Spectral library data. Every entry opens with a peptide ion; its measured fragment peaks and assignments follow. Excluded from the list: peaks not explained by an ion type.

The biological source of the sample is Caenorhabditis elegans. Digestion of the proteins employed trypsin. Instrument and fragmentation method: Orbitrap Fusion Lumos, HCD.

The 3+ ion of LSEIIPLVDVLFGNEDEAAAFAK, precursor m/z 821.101
#1 425.2404 / 100 b4-H2O
#2 1122.5040 / 76 y11
#3 443.2504 / 61 b4
#4 1269.5686 / 55 y12
#5 330.1664 / 50 b3
#6 312.1559 / 43 b3-H2O
#7 211.1440 / 30 internal IP
#8 524.3069 / 30 internal PLVDV
#9 556.3350 / 28 b5
#10 120.0806 / 27 Imm-F
#11 637.3931 / 26 internal PLVDVL
#12 1065.4855 / 21 y10
#13 310.2143 / 21 internal PLV
#14 436.2551 / 20 y4
#15 538.3217 / 18 b5-H2O
#16 201.1232 / 17 b2
#17 507.2932 / 17 y5
#18 365.2180 / 16 y3
#19 183.1493 / 15 internal IP-CO
#20 415.2572 / 15 a4
#21 951.4426 / 14 y9
#22 217.0818 / 13 internal SE
#23 653.3935 / 13 b6
#24 147.1123 / 12 y1
#25 183.1128 / 12 y3++
#26 707.3757 / 11 y7
#27 578.3325 / 11 y6
#28 218.1498 / 11 y2
#29 215.1024 / 10 internal VD
#30 227.1749 / 10 internal II
#31 213.1599 / 10 internal LV
#32 1105.4794 / 8 y11-NH3
#33 528.3389 / 8 a5
#34 328.1880 / 8 internal LVD
#35 199.1816 / 8 internal II-CO
Confidence: 0.99

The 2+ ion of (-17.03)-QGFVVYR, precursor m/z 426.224
#1 437.2517 / 100 y3
#2 338.1832 / 67 y2
#3 175.1194 / 29 y1
#4 536.3199 / 28 y4
#5 120.0811 / 26 Imm-F
#6 387.2037 / 22 a4
#7 321.1566 / 16 y2-NH3
#8 219.1498 / 14 internal FV-CO
#9 288.1352 / 10 a3
#10 316.1299 / 8 b3
#11 415.1989 / 7 b4
#12 683.3888 / 5 y5
#13 235.1447 / 5 internal VY-CO
#14 136.0761 / 5 Imm-Y
#15 169.0612 / 5 b2
#16 158.0933 / 4 y1-NH3
#17 171.1499 / 3 internal VV-CO
#18 420.2242 / 3 y3-NH3
#19 263.1395 / 3 internal VY
#20 247.1458 / 2 internal FV
#21 199.1447 / 1 internal VV
#22 268.6661 / 1 y4++
#23 141.0668 / 1 a2
Confidence: 0.99

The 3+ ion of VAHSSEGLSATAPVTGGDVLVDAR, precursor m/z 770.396
#1 1198.6456 / 100 y12
#2 1002.5245 / 73 y10
#3 246.1571 / 39 y2
#4 901.4764 / 36 y9
#5 781.3865 / 26 b8
#6 1093.5282 / 23 b12-H2O
#7 169.1339 / 22 internal PV-CO
#8 1022.4886 / 21 b11-H2O
#9 511.7514 / 17 b11-H2O++
#10 1101.5950 / 17 y11
#11 197.1291 / 15 internal PV
#12 1111.5294 / 15 b12
#13 844.4526 / 15 y8
#14 672.4080 / 14 y6
#15 868.4227 / 12 b9
#16 850.4042 / 12 b9-H2O
#17 599.8297 / 12 y12++
#18 298.1771 / 12 internal PVT
#19 921.4320 / 11 b10-H2O
#20 573.3389 / 11 y5
#21 1040.5013 / 9 b11
#22 668.3030 / 9 b7
#23 611.2771 / 9 b6
#24 939.4510 / 8 b10
#25 175.1194 / 7 y1
#26 1269.6686 / 6 y13
#27 395.2058 / 6 b4
#28 268.1672 / 6 internal APV
#29 308.1741 / 5 b3
#30 169.0985 / 4 internal AP
#31 110.0717 / 2 Imm-H
Confidence: 0.99

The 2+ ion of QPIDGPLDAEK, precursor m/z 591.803
#1 582.7999 / 100 precursor-H2O++
#2 729.3783 / 64 y7
#3 844.4056 / 59 y8
#4 818.4069 / 27 b8-H2O
#5 672.3577 / 23 y6
#6 209.0919 / 22 b2-NH3
#7 957.4890 / 22 y9
#8 347.1934 / 21 y3
#9 462.2199 / 17 y4
#10 826.3963 / 16 y8-H2O
#11 1018.4889 / 15 b10-H2O
#12 147.1127 / 14 y1
#13 208.1078 / 13 b2-H2O
#14 889.4420 / 12 b9-H2O
#15 258.1452 / 9 y2-H2O
#16 129.1020 / 9 y1-H2O
#17 229.1183 / 8 internal ID
#18 436.2198 / 8 b4-H2O
#19 437.2080 / 7 b4-NH3
#20 494.2293 / 7 b5-NH3
#21 276.1565 / 6 y2
#22 939.4773 / 6 y9-H2O
#23 940.4554 / 6 y9-NH3
#24 173.0921 / 5 internal AE-CO
#25 201.0875 / 5 internal AE
#26 130.0862 / 5 y1-NH3
#27 383.1959 / 5 internal PIDG
#28 286.1392 / 4 internal IDG
#29 493.2366 / 4 b5-H2O
#30 326.1717 / 3 internal PID
#31 703.3782 / 3 b7-H2O
#32 201.1237 / 3 internal ID-CO
#33 322.1772 / 3 b3-NH3
Confidence: 0.99